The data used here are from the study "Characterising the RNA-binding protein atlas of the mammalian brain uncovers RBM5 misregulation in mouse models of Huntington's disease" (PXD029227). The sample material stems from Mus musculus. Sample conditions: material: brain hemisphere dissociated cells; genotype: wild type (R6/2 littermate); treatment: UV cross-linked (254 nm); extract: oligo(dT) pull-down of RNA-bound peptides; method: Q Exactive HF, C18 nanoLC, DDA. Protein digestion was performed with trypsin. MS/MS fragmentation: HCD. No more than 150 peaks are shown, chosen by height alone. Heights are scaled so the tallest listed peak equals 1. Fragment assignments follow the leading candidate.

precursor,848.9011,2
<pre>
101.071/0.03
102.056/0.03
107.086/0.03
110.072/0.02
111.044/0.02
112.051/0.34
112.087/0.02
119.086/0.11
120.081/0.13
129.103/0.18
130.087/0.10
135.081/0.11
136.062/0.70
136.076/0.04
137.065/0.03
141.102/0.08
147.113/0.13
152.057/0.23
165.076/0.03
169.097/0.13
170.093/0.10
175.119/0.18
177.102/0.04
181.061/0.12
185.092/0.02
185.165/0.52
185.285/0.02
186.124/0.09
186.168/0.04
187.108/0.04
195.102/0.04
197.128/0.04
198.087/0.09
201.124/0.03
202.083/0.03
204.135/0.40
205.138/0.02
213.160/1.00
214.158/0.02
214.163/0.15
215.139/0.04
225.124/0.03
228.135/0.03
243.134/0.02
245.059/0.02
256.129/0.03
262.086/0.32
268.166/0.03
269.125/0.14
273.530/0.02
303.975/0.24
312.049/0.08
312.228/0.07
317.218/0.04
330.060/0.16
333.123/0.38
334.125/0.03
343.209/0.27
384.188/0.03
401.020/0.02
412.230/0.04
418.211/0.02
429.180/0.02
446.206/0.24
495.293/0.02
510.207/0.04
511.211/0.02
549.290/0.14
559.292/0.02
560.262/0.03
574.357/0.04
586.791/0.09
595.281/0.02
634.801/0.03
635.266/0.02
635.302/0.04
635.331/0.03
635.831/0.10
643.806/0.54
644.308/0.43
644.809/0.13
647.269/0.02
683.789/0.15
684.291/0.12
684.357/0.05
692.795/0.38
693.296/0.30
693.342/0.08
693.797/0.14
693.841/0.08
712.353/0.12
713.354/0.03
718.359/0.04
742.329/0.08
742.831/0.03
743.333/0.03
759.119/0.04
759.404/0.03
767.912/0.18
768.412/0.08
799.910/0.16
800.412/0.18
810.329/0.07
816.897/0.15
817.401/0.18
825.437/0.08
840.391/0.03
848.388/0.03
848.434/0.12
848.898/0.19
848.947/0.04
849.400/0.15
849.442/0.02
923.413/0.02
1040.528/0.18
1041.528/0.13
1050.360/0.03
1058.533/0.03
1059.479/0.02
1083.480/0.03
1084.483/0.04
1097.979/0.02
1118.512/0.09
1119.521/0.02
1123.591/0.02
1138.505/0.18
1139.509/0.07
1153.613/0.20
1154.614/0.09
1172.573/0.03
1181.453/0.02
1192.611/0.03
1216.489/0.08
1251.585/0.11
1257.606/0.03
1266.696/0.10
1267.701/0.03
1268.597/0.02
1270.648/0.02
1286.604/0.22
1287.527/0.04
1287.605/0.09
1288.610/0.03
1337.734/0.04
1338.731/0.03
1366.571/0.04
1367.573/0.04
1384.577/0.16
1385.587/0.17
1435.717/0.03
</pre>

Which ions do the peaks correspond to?
ion	m/z
y1	175.12
y3	343.21
y4	510.21
y5	647.27
y6	810.33
y7	923.41
y9	1138.51
y10	1251.59
y12	1435.72
y12²⁺	718.36
b2	262.09
b3	333.12
b4	446.21
b5	559.29
y4-H3PO4	412.23
y5-H3PO4	549.29
y6-H3PO4	712.35
y7-H3PO4	825.44
y9-H3PO4	1040.53
y10-H3PO4	1153.61
y11-H3PO4	1266.70
y12-H3PO4	1337.73
b2-CH4SO	198.09
b2-NH3	245.06
b3-CH4SO	269.13
b4-NH3	429.18
b5-CH4SO	495.29
b10-CH4SO	1123.59
a4	418.21
precursor-H3PO4²⁺	799.91
precursor-CH4SO²⁺	816.90
precursor-NH3²⁺	840.39
precursor²⁺	848.90
immonium Q	101.07
immonium H	110.07
immonium R-NH3	112.09
immonium Y	136.08
b3 iso1	334.13
y4 iso1	511.21
y6-H3PO4 iso1	713.35
precursor-H3PO4²⁺ iso1	800.41
precursor-CH4SO²⁺ iso1	817.40
precursor²⁺ iso1	849.40
y9-H3PO4 iso1	1041.53
y9 iso1	1139.51
y10-H3PO4 iso1	1154.61
y11-H3PO4 iso1	1267.70
y12-H3PO4 iso1	1338.73

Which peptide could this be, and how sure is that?
NM[Oxidation]ALLSQLYHS[Phospho]PAR
Confidence: firm
Other candidates: none close

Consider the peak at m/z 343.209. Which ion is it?
The signal at m/z 343.209 is annotated y3: the last 3 residues (PAR), charge 1+.

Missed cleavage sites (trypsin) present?
There are none.